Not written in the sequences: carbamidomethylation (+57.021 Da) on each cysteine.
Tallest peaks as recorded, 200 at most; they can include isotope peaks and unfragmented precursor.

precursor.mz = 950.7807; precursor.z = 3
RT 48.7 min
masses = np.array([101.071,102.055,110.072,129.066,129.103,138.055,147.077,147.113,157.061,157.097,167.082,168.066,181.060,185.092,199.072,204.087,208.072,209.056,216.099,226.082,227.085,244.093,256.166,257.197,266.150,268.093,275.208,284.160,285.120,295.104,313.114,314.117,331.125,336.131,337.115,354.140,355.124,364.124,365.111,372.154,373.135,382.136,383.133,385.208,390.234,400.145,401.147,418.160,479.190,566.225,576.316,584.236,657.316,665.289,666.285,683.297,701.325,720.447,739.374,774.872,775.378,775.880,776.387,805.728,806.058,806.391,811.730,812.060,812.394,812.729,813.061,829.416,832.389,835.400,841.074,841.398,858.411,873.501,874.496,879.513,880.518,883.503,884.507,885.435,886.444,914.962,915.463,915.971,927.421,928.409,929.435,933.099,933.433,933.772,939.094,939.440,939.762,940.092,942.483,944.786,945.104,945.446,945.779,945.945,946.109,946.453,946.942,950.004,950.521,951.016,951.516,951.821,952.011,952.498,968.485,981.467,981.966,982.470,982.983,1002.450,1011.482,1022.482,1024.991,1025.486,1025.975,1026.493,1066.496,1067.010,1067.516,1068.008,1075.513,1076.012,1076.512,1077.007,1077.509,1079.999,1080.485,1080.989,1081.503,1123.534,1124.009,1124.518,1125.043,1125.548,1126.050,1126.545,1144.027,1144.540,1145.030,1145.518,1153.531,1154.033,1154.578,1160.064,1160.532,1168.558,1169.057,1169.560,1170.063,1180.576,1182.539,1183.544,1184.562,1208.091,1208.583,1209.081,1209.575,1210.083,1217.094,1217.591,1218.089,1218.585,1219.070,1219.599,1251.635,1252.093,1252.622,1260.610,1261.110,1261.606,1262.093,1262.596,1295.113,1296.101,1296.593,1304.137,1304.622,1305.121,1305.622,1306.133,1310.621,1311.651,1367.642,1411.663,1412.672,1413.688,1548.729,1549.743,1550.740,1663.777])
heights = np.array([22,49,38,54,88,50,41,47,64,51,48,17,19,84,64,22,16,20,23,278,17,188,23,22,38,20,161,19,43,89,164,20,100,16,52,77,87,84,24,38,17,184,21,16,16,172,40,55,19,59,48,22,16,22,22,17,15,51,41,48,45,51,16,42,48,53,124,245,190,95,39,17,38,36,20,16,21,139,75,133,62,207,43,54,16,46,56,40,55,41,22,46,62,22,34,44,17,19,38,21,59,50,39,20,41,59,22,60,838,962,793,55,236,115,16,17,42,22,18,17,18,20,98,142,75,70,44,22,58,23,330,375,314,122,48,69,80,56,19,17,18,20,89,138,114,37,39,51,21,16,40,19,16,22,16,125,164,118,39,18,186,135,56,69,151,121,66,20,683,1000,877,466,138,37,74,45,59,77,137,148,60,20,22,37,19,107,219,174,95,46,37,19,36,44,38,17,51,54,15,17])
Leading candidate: ENSSPSVTSANLDHTKPCWYWDKK
Est. probability: 0.99
Elemental formula: C125H184N34O41S
Calculated monoisotopic mass: 2849.3079 Da
Protein's organism: Homo sapiens
Order not shown by the fragments: E1-N2, A10-L12, P17-W19
Ions assigned: a1 102.055, immonium H 110.072, y1-H2O 129.103, y1 147.113, int SP-CO 157.097, int SP-H2O 167.082, int SP 185.092, a2 216.099, b2-H2O 226.082, b2-H2O isotope 227.085, b2 244.093, y2-H2O 257.197, int PSV-H2O 266.150, y2 275.208, int PSV 284.160, b3-H2O 313.114, b3-H2O isotope 314.117, b3 331.125, int DHT-H2O 336.131, int DHT 354.140, int PSVT 385.208, y3 390.234, b4-H2O 400.145, b4-H2O isotope 401.147, b4 418.160, y4 576.316, b6-H2O 584.236, b7-H2O 683.297, y5 739.374, y11^2 774.872, y11^2 isotope 775.378, y11^2 2nd isotope 775.880, y11^2 3rd isotope 776.387, y12^2 832.389, p-H2O^3 944.786, p-NH3^3 945.104, p-NH3^3 isotope 945.446, p-NH3^3 2nd isotope 945.779, p-NH3^3 3rd isotope 946.109, y15^2 981.467, y16^2 1024.991, y16^2 isotope 1025.486, y17-H2O^2 1066.496, y17^2 1075.513, y17^2 isotope 1076.012, y17^2 2nd isotope 1076.512, y17^2 3rd isotope 1077.007, y18^2 1125.043, y18^2 isotope 1125.548, y18^2 2nd isotope 1126.050, y18^2 3rd isotope 1126.545, y19-NH3^2 1160.064, y19^2 1168.558, y19^2 isotope 1169.057, y19^2 2nd isotope 1169.560, y19^2 3rd isotope 1170.063, y8 1182.539, y8 isotope 1183.544, y20-H2O^2 1208.091, y20-NH3^2 1208.583, y20-NH3^2 isotope 1209.081, y20-NH3^2 2nd isotope 1209.575, y20-NH3^2 3rd isotope 1210.083, y20^2 1217.094, y20^2 isotope 1217.591, y20^2 2nd isotope 1218.089, y20^2 3rd isotope 1218.585, y21-NH3^2 1252.093, y21^2 1260.610, y21^2 isotope 1261.110, y21^2 2nd isotope 1261.606, y22-H2O^2 1295.113, y22^2 1304.137, y9 1310.621, y10 1411.663, y10 isotope 1412.672, y11 1548.729, y11 isotope 1549.743, y11 2nd isotope 1550.740, y12 1663.777

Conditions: Biological source: Homo sapiens. Sample conditions: extract: whole proteome; method: triplex SILAC (light/medium/heavy), basic reversed-phase fractionation, Q Exactive; silac mix: light DMSO, medium lenalidomide 1 uM, heavy lenalidomide 10 uM; fraction: 09. The proteins underwent trypsin digestion. Fragmented by HCD.